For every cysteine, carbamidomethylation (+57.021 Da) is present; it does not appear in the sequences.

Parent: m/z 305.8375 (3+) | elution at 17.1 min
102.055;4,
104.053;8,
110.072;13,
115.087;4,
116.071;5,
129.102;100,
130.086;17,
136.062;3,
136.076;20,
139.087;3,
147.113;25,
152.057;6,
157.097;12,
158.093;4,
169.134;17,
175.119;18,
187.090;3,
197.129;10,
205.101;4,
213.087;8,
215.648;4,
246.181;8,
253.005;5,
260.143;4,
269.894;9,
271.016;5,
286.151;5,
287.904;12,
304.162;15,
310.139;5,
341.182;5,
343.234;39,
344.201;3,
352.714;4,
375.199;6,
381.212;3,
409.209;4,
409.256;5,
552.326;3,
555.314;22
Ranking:
* TMKPDPVK (prob. 99%)
PTMs: none; Elemental formula: C40H70N10O12S; Precursor mass error: +1.2 ppm; Intensity explained: 52%; Backbone bonds with an ion: 4 of 7; Observed mass: 914.491 Da; Stretches of unproven order: T1-K3, P4-D5
Peaks accounted for: 104.053 [immonium M]; 129.102 [y1-H2O]; 130.086 [y1-NH3]; 147.113 [y1]; 205.101 [a2]; 246.181 [y2]; 310.139 [int PDP]; 341.182 [int KPD]; 343.234 [y3]; 409.209 [int PDPV]; 555.314 [y5]

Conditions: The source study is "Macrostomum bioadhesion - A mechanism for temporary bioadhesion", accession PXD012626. The specimen is from Macrostomum lignano. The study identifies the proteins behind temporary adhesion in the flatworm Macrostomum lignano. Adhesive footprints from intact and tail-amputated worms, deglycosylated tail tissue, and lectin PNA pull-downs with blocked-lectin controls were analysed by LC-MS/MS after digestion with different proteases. The sample: strain: DV1. Digest: trypsin. Which instrument and fragmentation? Q Exactive and HCD.